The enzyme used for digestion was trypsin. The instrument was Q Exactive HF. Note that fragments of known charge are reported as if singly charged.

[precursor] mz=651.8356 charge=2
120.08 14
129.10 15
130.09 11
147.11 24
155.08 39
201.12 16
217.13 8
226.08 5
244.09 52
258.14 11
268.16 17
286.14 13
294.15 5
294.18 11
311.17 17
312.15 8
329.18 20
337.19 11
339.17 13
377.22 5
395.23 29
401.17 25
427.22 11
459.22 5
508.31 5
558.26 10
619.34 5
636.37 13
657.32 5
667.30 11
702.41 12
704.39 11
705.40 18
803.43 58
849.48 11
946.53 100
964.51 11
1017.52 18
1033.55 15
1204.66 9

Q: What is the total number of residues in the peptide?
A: A total of 11 residues.

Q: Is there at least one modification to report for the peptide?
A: Affirmative: cyclisation to pyroglutamate on the N-terminus.

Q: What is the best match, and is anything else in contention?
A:
1. (pyro)-QNIDNVQITFK: 0.99

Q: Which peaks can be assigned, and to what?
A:
147.11,y1 +K
294.18,y2 +F
395.23,y3 +T
508.31,y4 +I
636.37,y5 +Q
849.48,y7 +NV
964.51,y8 +D
226.08,b2 +(pyro)-QN
339.17,b3 +I
667.30,b6 +DNV
129.10,y1-H2O
130.09,y1-NH3
377.22,y3-H2O
619.34,y5-NH3
311.17,a3
120.08,imm. F

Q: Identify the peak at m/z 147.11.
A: m/z 147.11 represents y1, namely the last residue (K), charge 1+.

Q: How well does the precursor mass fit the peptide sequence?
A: The error is -3.8 ppm relative to the theoretical m/z of 651.8381.

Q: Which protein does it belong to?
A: Glucose-6-phosphate 1-dehydrogenase (BJF96_g4706, A0A2J8CK83), residues 215 to 225.

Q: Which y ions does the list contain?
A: y1, y2, y3, y4, y5, y7 and y8.